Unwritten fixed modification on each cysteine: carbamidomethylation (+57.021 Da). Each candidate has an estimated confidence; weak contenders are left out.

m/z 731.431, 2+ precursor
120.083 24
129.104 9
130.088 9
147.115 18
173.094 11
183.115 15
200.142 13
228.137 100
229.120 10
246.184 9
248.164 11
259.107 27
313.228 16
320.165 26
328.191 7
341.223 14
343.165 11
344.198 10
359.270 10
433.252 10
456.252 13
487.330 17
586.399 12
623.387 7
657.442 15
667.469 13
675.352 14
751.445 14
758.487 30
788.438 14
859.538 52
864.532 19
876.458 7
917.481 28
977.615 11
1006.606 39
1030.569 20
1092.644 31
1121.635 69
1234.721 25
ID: AGVLDFTTAVQLVK (confidence 0.99)
Modifications: none | Formula: C67H112N16O20 | Intensity explained: 65% | Bonds covered: 11 of 13 | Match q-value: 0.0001 | Protein's organism: Carnobacterium divergens | Precursor neutral mass: 1460.847 Da
Peak identities: 228.137: b3; 1121.635: y10; 859.538: y8; 1006.606: y9; 758.487: y7; 1234.721: y11; 120.083: imm. F; 147.115: y1; 487.330: y4; 313.228: a4; 657.442: y6; 341.223: b4; 200.142: a3; 456.252: b5; 586.399: y5; 173.094: int. TA; 359.270: y3; 229.120: int. LD; 246.184: y2; 129.104: y1-H2O; 130.088: y1-NH3; 328.191: int. VLD; 876.458: b9
Likely also present: SGNIDLIQYLVTK (2+, m/z 732.42): 248.164: y2; 259.107: b3; 623.387: y5; 751.445: y6; 864.532: y7; 977.615: y8; 1092.644: y9

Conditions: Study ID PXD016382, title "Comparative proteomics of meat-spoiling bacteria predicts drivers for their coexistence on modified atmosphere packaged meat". Conditions of this sample: material: bacterial cells; medium: meat simulation medium; time: exponential growth phase. Protein digestion was performed with trypsin. The peptide ions were fragmented by HCD; the mass spectrometer was Q Exactive HF-X.